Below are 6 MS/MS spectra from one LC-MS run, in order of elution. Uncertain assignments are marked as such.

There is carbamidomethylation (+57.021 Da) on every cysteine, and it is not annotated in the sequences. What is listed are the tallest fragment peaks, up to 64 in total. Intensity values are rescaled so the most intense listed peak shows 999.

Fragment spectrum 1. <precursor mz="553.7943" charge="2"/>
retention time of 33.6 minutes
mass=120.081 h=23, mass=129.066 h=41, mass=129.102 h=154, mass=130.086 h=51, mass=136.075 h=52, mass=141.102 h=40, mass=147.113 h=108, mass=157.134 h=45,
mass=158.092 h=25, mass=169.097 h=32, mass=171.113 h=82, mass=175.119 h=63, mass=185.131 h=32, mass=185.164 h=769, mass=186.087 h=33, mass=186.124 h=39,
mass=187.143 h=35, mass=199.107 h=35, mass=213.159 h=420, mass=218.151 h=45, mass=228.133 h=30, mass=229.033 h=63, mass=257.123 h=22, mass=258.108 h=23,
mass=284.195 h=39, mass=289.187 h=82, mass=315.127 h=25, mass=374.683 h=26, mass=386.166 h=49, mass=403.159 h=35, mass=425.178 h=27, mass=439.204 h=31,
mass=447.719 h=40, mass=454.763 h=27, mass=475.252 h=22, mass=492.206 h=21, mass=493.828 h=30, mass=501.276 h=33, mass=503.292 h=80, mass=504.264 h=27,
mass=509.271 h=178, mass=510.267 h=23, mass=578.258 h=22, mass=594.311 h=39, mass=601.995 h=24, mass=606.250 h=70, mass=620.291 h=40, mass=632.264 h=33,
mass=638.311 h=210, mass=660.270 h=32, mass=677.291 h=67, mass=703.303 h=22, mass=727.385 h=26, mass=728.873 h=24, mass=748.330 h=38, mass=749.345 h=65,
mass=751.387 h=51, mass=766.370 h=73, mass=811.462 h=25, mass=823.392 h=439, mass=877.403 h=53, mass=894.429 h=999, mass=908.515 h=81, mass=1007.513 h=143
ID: no confident match
Observed mass: 1105.574 Da

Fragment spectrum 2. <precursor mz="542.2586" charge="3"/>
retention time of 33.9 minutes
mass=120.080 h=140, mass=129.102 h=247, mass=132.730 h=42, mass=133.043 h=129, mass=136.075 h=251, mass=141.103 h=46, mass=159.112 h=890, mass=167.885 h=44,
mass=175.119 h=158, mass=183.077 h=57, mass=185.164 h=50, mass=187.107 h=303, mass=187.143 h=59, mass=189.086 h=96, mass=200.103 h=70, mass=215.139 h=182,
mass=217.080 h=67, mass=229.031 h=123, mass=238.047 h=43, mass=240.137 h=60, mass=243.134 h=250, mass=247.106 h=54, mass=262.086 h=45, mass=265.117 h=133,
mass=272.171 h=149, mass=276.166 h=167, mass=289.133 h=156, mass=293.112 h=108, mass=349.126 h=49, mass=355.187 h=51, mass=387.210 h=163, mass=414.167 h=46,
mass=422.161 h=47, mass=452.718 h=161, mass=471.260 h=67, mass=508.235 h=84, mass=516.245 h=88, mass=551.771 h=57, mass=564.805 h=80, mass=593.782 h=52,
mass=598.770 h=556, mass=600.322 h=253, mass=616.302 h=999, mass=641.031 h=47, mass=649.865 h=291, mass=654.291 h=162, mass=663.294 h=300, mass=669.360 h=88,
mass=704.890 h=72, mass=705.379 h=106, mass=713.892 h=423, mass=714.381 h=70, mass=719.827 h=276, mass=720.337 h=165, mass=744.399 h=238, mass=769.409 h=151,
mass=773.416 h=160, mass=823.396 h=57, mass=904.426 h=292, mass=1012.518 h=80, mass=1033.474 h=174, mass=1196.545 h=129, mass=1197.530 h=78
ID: SVIEYECKPNETR - secure, 99%
Organism: Homo sapiens
Observed mass: 1623.754 Da
Labelled peaks:
mass=120.080 h=140 id=?, mass=129.102 h=247 id=?, mass=132.730 h=42 id=?, mass=133.043 h=129 id=imm(C(cam)), mass=136.075 h=251 id=imm(Y), mass=141.103 h=46 id=?, mass=159.112 h=890 id=a2, mass=167.885 h=44 id=?,
mass=175.119 h=158 id=y1, mass=183.077 h=57 id=?, mass=185.164 h=50 id=?, mass=187.107 h=303 id=b2, mass=187.143 h=59 id=?, mass=189.086 h=96 id=?, mass=200.103 h=70 id=?, mass=215.139 h=182 id=int(IE-CO),
mass=217.080 h=67 id=?, mass=229.031 h=123 id=?, mass=238.047 h=43 id=?, mass=240.137 h=60 id=?, mass=243.134 h=250 id=int(IE), mass=247.106 h=54 id=?, mass=262.086 h=45 id=?, mass=265.117 h=133 id=int(EY-CO),
mass=272.171 h=149 id=?, mass=276.166 h=167 id=y2, mass=289.133 h=156 id=int(CK), mass=293.112 h=108 id=int(EY), mass=349.126 h=49 id=?, mass=355.187 h=51 id=?, mass=387.210 h=163 id=?, mass=414.167 h=46 id=?,
mass=422.161 h=47 id=?, mass=452.718 h=161 id=y7++, mass=471.260 h=67 id=?, mass=508.235 h=84 id=y8-H2O++, mass=516.245 h=88 id=?, mass=551.771 h=57 id=?, mass=564.805 h=80 id=?, mass=593.782 h=52 id=?,
mass=598.770 h=556 id=y9++, mass=600.322 h=253 id=?, mass=616.302 h=999 id=y5, mass=641.031 h=47 id=?, mass=649.865 h=291 id=?, mass=654.291 h=162 id=y10-H2O++, mass=663.294 h=300 id=y10++, mass=669.360 h=88 id=?,
mass=704.890 h=72 id=?, mass=705.379 h=106 id=?, mass=713.892 h=423 id=?, mass=714.381 h=70 id=?, mass=719.827 h=276 id=y11++, mass=720.337 h=165 id=?, mass=744.399 h=238 id=y6, mass=769.409 h=151 id=?,
mass=773.416 h=160 id=?, mass=823.396 h=57 id=?, mass=904.426 h=292 id=y7, mass=1012.518 h=80 id=?, mass=1033.474 h=174 id=y8, mass=1196.545 h=129 id=y9, mass=1197.530 h=78 id=?

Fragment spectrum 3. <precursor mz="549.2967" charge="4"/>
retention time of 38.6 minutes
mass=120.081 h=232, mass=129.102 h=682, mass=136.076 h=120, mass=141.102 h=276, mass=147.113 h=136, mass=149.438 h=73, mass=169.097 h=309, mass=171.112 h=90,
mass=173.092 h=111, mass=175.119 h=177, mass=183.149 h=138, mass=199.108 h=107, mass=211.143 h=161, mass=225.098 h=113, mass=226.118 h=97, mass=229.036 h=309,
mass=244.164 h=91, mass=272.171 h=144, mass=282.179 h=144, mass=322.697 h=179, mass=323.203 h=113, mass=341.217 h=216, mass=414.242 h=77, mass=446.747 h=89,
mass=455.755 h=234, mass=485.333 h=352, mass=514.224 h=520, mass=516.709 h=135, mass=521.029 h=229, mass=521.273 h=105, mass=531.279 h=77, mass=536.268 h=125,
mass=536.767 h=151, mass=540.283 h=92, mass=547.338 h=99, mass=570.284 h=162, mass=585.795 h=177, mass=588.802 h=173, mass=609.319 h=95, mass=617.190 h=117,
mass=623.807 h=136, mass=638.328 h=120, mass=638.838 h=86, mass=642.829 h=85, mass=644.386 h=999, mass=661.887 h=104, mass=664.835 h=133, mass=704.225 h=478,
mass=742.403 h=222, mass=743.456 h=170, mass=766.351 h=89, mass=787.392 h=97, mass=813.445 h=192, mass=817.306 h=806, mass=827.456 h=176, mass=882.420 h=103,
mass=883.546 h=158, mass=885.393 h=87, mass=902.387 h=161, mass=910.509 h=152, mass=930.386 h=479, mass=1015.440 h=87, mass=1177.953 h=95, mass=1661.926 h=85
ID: LPQASPRPYSSVPAGSEKPPK with an M+1 precursor - probable, 90%
Organism: Homo sapiens
Observed mass: 2193.158 Da (M+1 peak)
Labelled peaks:
mass=120.081 h=232 id=?, mass=129.102 h=682 id=y1-H2O, mass=136.076 h=120 id=imm(Y), mass=141.102 h=276 id=?, mass=147.113 h=136 id=y1, mass=149.438 h=73 id=?, mass=169.097 h=309 id=?, mass=171.112 h=90 id=y3++,
mass=173.092 h=111 id=?, mass=175.119 h=177 id=?, mass=183.149 h=138 id=a2, mass=199.108 h=107 id=?, mass=211.143 h=161 id=b2, mass=225.098 h=113 id=?, mass=226.118 h=97 id=?, mass=229.036 h=309 id=?,
mass=244.164 h=91 id=y2, mass=272.171 h=144 id=?, mass=282.179 h=144 id=?, mass=322.697 h=179 id=?, mass=323.203 h=113 id=?, mass=341.217 h=216 id=y3, mass=414.242 h=77 id=?, mass=446.747 h=89 id=y9-H2O++,
mass=455.755 h=234 id=y9++, mass=485.333 h=352 id=?, mass=514.224 h=520 id=?, mass=516.709 h=135 id=?, mass=521.029 h=229 id=?, mass=521.273 h=105 id=?, mass=531.279 h=77 id=?, mass=536.268 h=125 id=?,
mass=536.767 h=151 id=?, mass=540.283 h=92 id=b10-H2O++, mass=547.338 h=99 id=?, mass=570.284 h=162 id=?, mass=585.795 h=177 id=?, mass=588.802 h=173 id=?, mass=609.319 h=95 id=?, mass=617.190 h=117 id=?,
mass=623.807 h=136 id=?, mass=638.328 h=120 id=?, mass=638.838 h=86 id=?, mass=642.829 h=85 id=?, mass=644.386 h=999 id=?, mass=661.887 h=104 id=?, mass=664.835 h=133 id=y13-H2O++, mass=704.225 h=478 id=?,
mass=742.403 h=222 id=y7, mass=743.456 h=170 id=?, mass=766.351 h=89 id=?, mass=787.392 h=97 id=?, mass=813.445 h=192 id=y8, mass=817.306 h=806 id=?, mass=827.456 h=176 id=?, mass=882.420 h=103 id=?,
mass=883.546 h=158 id=?, mass=885.393 h=87 id=?, mass=902.387 h=161 id=?, mass=910.509 h=152 id=y9, mass=930.386 h=479 id=?, mass=1015.440 h=87 id=?, mass=1177.953 h=95 id=?, mass=1661.926 h=85 id=?

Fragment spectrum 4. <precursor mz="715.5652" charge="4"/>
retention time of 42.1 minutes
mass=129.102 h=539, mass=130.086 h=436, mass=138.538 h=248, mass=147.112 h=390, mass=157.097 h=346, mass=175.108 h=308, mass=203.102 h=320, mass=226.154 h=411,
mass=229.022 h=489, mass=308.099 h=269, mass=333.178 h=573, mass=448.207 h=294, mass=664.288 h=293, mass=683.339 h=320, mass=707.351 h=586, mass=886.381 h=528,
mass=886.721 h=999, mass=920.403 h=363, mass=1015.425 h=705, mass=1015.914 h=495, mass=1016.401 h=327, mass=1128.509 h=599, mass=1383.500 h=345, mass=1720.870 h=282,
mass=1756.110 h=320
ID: TTDVSTPKPAVIHECAEEDDSEN(deam)GEK - probable, 90%
Organism: Homo sapiens
Observed mass: 2858.232 Da
Labelled peaks:
mass=129.102 h=539 id=y1-H2O, mass=130.086 h=436 id=y1-NH3, mass=138.538 h=248 id=?, mass=147.112 h=390 id=y1, mass=157.097 h=346 id=?, mass=175.108 h=308 id=a2, mass=203.102 h=320 id=b2, mass=226.154 h=411 id=?,
mass=229.022 h=489 id=?, mass=308.099 h=269 id=?, mass=333.178 h=573 id=y3, mass=448.207 h=294 id=y4, mass=664.288 h=293 id=y6, mass=683.339 h=320 id=?, mass=707.351 h=586 id=?, mass=886.381 h=528 id=y24+++,
mass=886.721 h=999 id=y24+++ M+1, mass=920.403 h=363 id=?, mass=1015.425 h=705 id=y18++, mass=1015.914 h=495 id=?, mass=1016.401 h=327 id=?, mass=1128.509 h=599 id=?, mass=1383.500 h=345 id=y12, mass=1720.870 h=282 id=?,
mass=1756.110 h=320 id=?

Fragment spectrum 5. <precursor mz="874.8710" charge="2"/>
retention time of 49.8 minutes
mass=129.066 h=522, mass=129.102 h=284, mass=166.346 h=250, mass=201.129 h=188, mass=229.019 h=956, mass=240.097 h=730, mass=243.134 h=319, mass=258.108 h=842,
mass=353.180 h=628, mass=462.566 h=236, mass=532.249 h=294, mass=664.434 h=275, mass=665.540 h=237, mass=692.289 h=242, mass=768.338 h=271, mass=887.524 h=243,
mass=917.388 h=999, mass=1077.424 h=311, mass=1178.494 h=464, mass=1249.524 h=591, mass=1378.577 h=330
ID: EQLEATCPQCHQTF - secure, 99%
Organism: Homo sapiens
Observed mass: 1747.727 Da
Labelled peaks:
mass=129.066 h=522 id=?, mass=129.102 h=284 id=?, mass=166.346 h=250 id=?, mass=201.129 h=188 id=?, mass=229.019 h=956 id=?, mass=240.097 h=730 id=b2-H2O, mass=243.134 h=319 id=int(LE), mass=258.108 h=842 id=b2,
mass=353.180 h=628 id=b3-H2O, mass=462.566 h=236 id=?, mass=532.249 h=294 id=y4, mass=664.434 h=275 id=?, mass=665.540 h=237 id=?, mass=692.289 h=242 id=y5, mass=768.338 h=271 id=?, mass=887.524 h=243 id=?,
mass=917.388 h=999 id=y7, mass=1077.424 h=311 id=y8, mass=1178.494 h=464 id=y9, mass=1249.524 h=591 id=y10, mass=1378.577 h=330 id=y11

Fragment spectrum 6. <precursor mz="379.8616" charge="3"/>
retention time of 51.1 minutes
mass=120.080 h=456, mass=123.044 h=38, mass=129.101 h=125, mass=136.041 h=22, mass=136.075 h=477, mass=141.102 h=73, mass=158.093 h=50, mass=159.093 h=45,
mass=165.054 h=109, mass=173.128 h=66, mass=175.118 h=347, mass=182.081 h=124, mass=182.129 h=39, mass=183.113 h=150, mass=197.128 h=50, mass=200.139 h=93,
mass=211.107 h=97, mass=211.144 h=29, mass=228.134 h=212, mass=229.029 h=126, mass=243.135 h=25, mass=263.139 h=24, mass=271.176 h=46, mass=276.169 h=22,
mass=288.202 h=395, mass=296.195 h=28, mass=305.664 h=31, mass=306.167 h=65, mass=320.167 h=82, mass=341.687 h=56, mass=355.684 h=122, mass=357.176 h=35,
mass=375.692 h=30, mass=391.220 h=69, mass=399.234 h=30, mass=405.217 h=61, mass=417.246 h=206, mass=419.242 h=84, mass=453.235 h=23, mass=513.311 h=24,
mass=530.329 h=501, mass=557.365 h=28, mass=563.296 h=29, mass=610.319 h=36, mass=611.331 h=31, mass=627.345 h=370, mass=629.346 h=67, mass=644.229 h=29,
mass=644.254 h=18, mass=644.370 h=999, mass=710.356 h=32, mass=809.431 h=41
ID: FKEPHAVFY - favoured, 75%
Observed mass: 1136.563 Da
Labelled peaks:
mass=120.080 h=456 id=imm(F), mass=123.044 h=38 id=?, mass=129.101 h=125 id=?, mass=136.041 h=22 id=?, mass=136.075 h=477 id=imm(Y), mass=141.102 h=73 id=?, mass=158.093 h=50 id=?, mass=159.093 h=45 id=?,
mass=165.054 h=109 id=?, mass=173.128 h=66 id=?, mass=175.118 h=347 id=?, mass=182.081 h=124 id=y1, mass=182.129 h=39 id=?, mass=183.113 h=150 id=?, mass=197.128 h=50 id=?, mass=200.139 h=93 id=?,
mass=211.107 h=97 id=?, mass=211.144 h=29 id=?, mass=228.134 h=212 id=?, mass=229.029 h=126 id=?, mass=243.135 h=25 id=?, mass=263.139 h=24 id=?, mass=271.176 h=46 id=?, mass=276.169 h=22 id=b2,
mass=288.202 h=395 id=?, mass=296.195 h=28 id=?, mass=305.664 h=31 id=?, mass=306.167 h=65 id=?, mass=320.167 h=82 id=b5++, mass=341.687 h=56 id=?, mass=355.684 h=122 id=b6++, mass=357.176 h=35 id=?,
mass=375.692 h=30 id=?, mass=391.220 h=69 id=?, mass=399.234 h=30 id=?, mass=405.217 h=61 id=b3, mass=417.246 h=206 id=?, mass=419.242 h=84 id=?, mass=453.235 h=23 id=?, mass=513.311 h=24 id=?,
mass=530.329 h=501 id=?, mass=557.365 h=28 id=?, mass=563.296 h=29 id=?, mass=610.319 h=36 id=?, mass=611.331 h=31 id=?, mass=627.345 h=370 id=?, mass=629.346 h=67 id=?, mass=644.229 h=29 id=?,
mass=644.254 h=18 id=?, mass=644.370 h=999 id=?, mass=710.356 h=32 id=b6, mass=809.431 h=41 id=b7

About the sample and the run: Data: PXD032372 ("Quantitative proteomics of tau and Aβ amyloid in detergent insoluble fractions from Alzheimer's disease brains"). Sample organism: Homo sapiens. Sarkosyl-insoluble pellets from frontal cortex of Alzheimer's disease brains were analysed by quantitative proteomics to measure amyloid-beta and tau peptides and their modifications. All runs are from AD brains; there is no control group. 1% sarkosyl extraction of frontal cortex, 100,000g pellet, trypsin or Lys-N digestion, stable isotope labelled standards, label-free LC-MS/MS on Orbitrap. Sample details: material: frontal cortex; clinical group: Alzheimer's disease. The proteins were cleaved with trypsin. Fragmentation was carried out by HCD, with Orbitrap Eclipse as the instrument.